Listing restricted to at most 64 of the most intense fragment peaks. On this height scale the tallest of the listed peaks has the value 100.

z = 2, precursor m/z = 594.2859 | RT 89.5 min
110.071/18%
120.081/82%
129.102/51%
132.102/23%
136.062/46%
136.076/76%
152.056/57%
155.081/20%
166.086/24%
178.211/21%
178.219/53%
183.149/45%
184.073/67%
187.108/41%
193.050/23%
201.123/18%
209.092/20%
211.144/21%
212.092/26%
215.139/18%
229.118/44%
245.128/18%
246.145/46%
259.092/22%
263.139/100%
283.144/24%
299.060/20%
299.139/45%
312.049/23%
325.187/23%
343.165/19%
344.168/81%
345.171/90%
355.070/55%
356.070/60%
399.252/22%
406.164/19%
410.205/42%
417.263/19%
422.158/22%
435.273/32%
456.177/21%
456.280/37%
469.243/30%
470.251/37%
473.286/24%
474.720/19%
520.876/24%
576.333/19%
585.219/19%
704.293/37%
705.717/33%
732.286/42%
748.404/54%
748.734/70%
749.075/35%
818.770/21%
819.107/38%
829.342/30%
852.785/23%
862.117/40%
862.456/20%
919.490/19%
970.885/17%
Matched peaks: 132.10 y1, 246.15 y2, 456.28 y4, 456.18 b3, 585.22 b4, 732.29 b5, 829.34 b6, 229.12 y2-NH3, 299.14 a2, 704.29 a5, 325.19 internal PIN, 422.16 internal YEE, 120.08 immonium F, 136.08 immonium Y
Likeliest peptide: YYEEFPINL
Match confidence: 99%
PTMs: none | Molecular formula: C58H78N10O17 | Precursor error: +2.2 ppm | Matched intensity: 24% | Cleavages seen: 6 of 8 | Source protein: N-acetylgalactosamine-6-sulfatase (GALNS, P34059) | Location: 190-198 | Taxon: Homo sapiens

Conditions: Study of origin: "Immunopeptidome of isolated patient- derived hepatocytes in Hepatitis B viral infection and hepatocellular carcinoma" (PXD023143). Source species: Homo sapiens. Sample details: extract: HLA-I bound peptides (immunoprecipitation). Prep note: protease digestion skipped. Acquired on Orbitrap Fusion Lumos with HCD.